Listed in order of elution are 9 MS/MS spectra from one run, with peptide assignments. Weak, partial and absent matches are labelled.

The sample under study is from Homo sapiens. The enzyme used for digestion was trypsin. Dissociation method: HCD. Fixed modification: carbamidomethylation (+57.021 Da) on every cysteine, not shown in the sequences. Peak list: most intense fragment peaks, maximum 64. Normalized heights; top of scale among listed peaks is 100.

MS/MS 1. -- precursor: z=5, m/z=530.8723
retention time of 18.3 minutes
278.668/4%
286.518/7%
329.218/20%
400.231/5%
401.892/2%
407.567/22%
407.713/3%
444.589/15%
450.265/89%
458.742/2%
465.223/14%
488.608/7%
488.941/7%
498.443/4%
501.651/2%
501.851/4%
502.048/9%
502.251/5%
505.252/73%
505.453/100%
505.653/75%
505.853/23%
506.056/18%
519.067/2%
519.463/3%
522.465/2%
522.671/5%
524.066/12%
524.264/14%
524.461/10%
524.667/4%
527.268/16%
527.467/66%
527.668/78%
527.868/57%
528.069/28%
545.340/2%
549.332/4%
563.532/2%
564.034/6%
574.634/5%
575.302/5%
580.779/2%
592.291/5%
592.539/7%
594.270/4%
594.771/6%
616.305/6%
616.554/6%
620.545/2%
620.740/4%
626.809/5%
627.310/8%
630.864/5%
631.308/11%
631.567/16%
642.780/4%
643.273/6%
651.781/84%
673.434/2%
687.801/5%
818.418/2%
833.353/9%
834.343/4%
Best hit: KRDREEDEEDAYERRKLERK
Probability: 90%
Ions assigned:
y_19(5+)+i 505.453
y_10(3+) 450.265
b_10(2+) 651.781
prec-NH3(5+)+i 527.668
y_19(5+)+2i 505.653
y_19(5+) 505.252
prec-NH3(5+) 527.467
prec-NH3(5+)+2i 527.868
prec-NH3(5+)+3i 528.069
y_19(5+)+3i 505.853
y_7(3+) 329.218
prec-H2O(5+) 527.268
b_7(2+) 465.223
b_13(2+) 833.353
y_11(3+)+i 488.941
y_11(3+) 488.608
b_10-NH3(2+) 643.273
b_9(2+)+i 594.771
y_13(3+) 574.634
b_3 400.231
y_9-NH3(2+) 630.864
b_9(2+) 594.270
y_8-NH3(2+) 549.332
b_10-H2O(2+) 642.780
b_4(2+) 278.668
b_6(2+) 407.713
y_4 545.340
y_5 673.434

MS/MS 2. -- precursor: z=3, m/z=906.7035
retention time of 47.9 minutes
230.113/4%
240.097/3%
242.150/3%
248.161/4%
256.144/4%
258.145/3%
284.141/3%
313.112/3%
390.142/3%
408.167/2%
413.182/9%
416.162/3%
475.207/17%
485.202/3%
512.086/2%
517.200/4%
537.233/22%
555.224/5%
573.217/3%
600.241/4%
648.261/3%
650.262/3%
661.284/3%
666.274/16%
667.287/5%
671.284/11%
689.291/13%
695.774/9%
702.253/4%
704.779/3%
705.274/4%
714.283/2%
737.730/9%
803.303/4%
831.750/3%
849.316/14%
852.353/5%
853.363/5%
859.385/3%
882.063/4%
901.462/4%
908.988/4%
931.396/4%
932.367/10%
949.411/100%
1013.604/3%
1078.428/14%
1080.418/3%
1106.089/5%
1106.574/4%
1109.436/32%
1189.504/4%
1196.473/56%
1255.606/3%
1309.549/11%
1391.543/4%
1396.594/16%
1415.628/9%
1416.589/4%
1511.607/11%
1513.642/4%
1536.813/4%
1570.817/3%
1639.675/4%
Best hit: YDHTTACTQQDSLSCPWECETK as its M+1 isotope
Probability: 90%
Ions assigned:
y_7 949.411
y_9 1196.473
y_8 1109.436
y_4 537.233
y_7(2+) 475.207
y_11 1396.594
y_5 666.274
b_7 849.316
b_9 1078.428
b_6 689.291
y_10 1309.549
y_12 1511.607
b_6-H2O 671.284
b_8-H2O 932.367
b_12-H2O(2+) 695.774
int PWE 413.182
y_8(2+) 555.224
y_6+i 853.363
y_6 852.353
b_5-H2O 600.241
y_13 1639.675
int PW-CO 256.144
b_12-NH3 1391.543
int PWECET 803.303
int PWECE 702.253
int TQ 230.113
b_4 517.200
y_7-H2O 931.396
y_2 248.161
b_12(2+) 704.779
int PW 284.141
b_3 416.162
int CTQ 390.142
y_5-H2O 648.261
int CPWE 573.217

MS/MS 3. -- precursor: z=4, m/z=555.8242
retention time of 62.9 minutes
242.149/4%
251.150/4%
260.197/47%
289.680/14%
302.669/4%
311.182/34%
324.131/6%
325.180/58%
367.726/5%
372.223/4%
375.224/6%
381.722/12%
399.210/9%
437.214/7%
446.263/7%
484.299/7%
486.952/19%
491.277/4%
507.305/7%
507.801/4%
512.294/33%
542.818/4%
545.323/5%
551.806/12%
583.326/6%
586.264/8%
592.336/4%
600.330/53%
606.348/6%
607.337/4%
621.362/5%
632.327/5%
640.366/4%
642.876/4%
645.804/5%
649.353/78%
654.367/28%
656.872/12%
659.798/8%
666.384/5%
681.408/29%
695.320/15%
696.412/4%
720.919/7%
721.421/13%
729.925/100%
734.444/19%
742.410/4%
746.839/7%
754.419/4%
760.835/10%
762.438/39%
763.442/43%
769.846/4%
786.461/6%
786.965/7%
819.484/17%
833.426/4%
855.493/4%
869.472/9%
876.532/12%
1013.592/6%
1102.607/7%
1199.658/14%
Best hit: [Carbamyl]-AQRLHLPPVRLAELHADLK
Probability: 99%
Ions assigned:
y_13(2+) 729.925
b_5 649.353
b_5(2+) 325.180
y_2 260.197
b_6 762.438
b_4 512.294
b_17(3+) 654.367
a_6 734.444
y_13(3+) 486.952
b_14(2+) 819.484
b_6(2+) 381.722
b_3 399.210
y_13-H2O(2+) 720.919
y_4 446.263
int LHAD 437.214
a_4 484.299
y_14(2+)+i 786.965
y_5 583.326
int HAD 324.131
y_14(2+) 786.461
y_3 375.224
a_5 621.362
b_5-NH3 632.327
int LH 251.150

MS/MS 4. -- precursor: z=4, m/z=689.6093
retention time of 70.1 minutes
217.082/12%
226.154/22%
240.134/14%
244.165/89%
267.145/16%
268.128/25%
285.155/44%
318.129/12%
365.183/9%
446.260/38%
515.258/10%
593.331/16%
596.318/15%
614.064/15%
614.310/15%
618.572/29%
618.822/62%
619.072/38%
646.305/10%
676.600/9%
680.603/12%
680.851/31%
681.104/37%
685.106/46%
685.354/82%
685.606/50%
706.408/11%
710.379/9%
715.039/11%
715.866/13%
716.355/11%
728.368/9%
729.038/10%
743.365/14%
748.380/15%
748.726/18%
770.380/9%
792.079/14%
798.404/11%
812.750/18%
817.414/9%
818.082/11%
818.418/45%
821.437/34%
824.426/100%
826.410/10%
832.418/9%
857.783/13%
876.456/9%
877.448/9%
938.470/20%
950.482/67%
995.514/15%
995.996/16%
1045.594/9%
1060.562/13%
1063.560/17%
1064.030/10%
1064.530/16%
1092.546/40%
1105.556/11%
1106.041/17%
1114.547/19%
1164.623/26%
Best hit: QGVPMNSLRFLFEGQRIADNHTPK
Probability: 90%
Ions assigned:
y_21(3+) 824.426
y_2 244.165
prec-NH3(4+) 685.354
y_11(2+) 618.822
prec-NH3(4+)+i 685.606
prec-H2O(4+) 685.106
b_3 285.155
y_21(4+) 618.572
b_3-NH3 268.128
y_2-H2O 226.154
b_3-H2O 267.145
y_5 596.318
y_20(3+) 792.079
b_4-NH3 365.183
y_8-H2O 877.448
y_23(3+) 876.456
y_18(3+) 710.379

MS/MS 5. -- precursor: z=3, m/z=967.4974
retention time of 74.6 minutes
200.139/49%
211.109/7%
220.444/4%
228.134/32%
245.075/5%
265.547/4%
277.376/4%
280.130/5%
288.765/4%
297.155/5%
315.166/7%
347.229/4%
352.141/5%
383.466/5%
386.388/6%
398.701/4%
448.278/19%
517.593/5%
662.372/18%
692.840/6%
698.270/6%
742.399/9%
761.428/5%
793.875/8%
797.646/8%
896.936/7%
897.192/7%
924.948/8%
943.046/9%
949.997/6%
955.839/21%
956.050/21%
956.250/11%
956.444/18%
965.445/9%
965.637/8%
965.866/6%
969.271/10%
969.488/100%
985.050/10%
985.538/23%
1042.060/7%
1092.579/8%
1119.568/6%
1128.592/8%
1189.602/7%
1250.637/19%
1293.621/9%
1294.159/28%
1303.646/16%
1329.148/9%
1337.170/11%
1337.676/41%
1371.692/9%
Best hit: NLSSDEATNPISRVLNGN[Deamidated]QQVVDTSLK
Probability: 35%
Alternative assignments: NLSSDEATNPISRVLNGNQ[Deamidated]QVVDTSLK (25%); NLSSDEATNPISRVLNGNQQ[Deamidated]VVDTSLK (20%); NLSSDEATNPISRVLN[Deamidated]GNQQVVDTSLK (10%)
These differ only in where the modification sits.
Ions assigned, assuming the first:
a_2 200.139
b_2 228.134
y_4 448.278
y_6 662.372
y_12 1303.646
y_25(2+) 1337.170
y_20(2+) 1092.579
y_19(2+) 1042.060
b_2-NH3 211.109
b_3 315.166
y_11 1189.602
b_3-H2O 297.155
y_3 347.229

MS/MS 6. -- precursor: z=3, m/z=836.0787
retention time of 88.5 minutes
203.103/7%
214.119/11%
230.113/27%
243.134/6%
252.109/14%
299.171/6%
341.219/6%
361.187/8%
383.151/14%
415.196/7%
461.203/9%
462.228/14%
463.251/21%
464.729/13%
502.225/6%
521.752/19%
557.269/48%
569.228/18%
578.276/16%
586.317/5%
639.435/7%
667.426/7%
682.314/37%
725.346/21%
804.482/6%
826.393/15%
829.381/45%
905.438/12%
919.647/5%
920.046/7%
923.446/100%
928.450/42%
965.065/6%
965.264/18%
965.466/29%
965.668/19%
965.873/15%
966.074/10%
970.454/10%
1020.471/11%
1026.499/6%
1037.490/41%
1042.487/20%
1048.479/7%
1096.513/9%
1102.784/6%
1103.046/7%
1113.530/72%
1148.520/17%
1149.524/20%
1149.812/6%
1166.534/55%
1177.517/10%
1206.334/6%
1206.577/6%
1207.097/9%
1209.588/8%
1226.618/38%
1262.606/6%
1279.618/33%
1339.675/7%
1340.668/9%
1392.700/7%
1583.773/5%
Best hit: NHMWIFVNALIENPTFDSQTK as its M+1 isotope
Probability: 90%
Ions assigned:
y_8 923.446
b_9 1113.530
y_10 1166.534
b_9(2+) 557.269
b_6 829.381
b_7 928.450
y_9 1037.490
b_10 1226.618
b_5 682.314
y_11 1279.618
int QT 230.113
y_4 463.251
y_6 725.346
y_10-H2O+i 1149.524
b_8 1042.487
b_8(2+) 521.752
b_4 569.228
y_10-H2O 1148.520
y_5 578.276
y_7 826.393
b_3 383.151
b_2 252.109
y_8(2+) 462.228
b_7(2+) 464.729
y_8-H2O 905.438
int VN 214.119
y_9-NH3 1020.471
b_9-NH3 1096.513
int PTFD 461.203
b_10-NH3 1209.588
int FVN 361.187
y_12 1392.700
b_6(2+) 415.196
int NAL 299.171
int IE 243.134

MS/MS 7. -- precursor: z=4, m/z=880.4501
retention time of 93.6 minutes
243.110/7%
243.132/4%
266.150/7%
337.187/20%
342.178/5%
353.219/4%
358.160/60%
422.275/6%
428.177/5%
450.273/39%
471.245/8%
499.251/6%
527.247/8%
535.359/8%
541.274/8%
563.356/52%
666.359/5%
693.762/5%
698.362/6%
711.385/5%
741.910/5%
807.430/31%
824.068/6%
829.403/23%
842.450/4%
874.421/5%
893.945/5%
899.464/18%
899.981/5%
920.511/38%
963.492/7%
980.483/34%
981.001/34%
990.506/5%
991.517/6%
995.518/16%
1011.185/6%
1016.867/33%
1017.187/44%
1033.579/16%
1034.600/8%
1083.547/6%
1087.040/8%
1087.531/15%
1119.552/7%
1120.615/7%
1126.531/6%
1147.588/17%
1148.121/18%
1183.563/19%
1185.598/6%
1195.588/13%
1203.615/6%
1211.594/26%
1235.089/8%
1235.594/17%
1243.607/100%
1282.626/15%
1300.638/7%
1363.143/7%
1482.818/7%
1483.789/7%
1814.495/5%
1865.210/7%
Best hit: DLELPPAALIPSENVYSQWLVGYAASRHFM[Oxidation]K
Probability: 90%
Ions assigned:
y_21(2+) 1243.607
b_3 358.160
int PPAALI 563.356
int PPAAL 450.273
b_9 920.511
y_16(2+) 980.483
y_27(3+) 1016.867
b_8 807.430
y_21-CH4SO(2+) 1211.594
y_21(3+) 829.403
int PPAA 337.187
y_10 1183.563
y_21-NH3(2+)+i 1235.594
b_10 1033.579
y_11 1282.626
y_21-NH3(2+) 1235.089
b_4 471.245
int PSENV 527.247
y_18(2+) 1087.040
int PPA 266.150
y_8 963.492
y_9 1126.531
y_12(2+) 698.362
y_7-H2O 874.421
int PSEN 428.177
int PAAL 353.219
int LE 243.132

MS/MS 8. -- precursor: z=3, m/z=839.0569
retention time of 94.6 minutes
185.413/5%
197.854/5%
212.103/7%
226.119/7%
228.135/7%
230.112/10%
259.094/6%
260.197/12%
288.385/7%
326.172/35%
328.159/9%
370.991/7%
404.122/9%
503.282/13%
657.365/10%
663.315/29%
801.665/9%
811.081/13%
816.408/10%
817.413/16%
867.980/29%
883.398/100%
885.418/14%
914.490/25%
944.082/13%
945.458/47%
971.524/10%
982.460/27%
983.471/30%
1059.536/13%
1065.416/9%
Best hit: PLDTFLEELAENCVGYCGADIK as its M+1 isotope
Probability: 90%
Ions assigned:
y_8 883.398
b_8 945.458
b_3 326.172
y_9+i 983.471
y_6 663.315
y_9 982.460
b_7+i 817.413
y_5 503.282
y_2 260.197
b_7 816.408
int ENC 404.122
int EE 259.094

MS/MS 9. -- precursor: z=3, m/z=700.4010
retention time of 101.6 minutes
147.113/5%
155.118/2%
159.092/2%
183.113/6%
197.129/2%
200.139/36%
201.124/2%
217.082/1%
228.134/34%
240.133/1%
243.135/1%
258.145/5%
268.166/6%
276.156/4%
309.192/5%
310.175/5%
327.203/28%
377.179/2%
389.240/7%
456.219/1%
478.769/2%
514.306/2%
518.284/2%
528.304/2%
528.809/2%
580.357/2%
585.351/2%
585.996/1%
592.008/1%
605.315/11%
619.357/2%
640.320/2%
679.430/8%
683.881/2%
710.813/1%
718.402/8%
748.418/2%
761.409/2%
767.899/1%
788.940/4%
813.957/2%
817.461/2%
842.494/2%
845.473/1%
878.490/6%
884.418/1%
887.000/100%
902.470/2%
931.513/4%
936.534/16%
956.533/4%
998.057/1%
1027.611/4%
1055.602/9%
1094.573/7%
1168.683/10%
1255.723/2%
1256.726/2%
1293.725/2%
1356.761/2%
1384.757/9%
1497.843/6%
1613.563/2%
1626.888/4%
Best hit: NLVPVQRVVYNVLSELEK
Probability: 99%
Ions assigned:
y_15(2+) 887.000
a_2 200.139
b_2 228.134
b_3 327.203
y_16(2+) 936.534
y_5 605.315
b_10 1168.683
int PVQRVV 679.430
y_6 718.402
y_9 1094.573
y_3 389.240
int LS-H2O 183.113
y_15-NH3(2+) 878.490
y_2-H2O 258.145
b_3-NH3 310.175
b_3-H2O 309.192
y_1 147.113
y_13(2+) 788.940
y_2 276.156
y_8 931.513
y_7 817.461
int LS 201.124
int PVQRV 580.357
y_4 518.284
int VP 197.129
int SE 217.082
int EL 243.135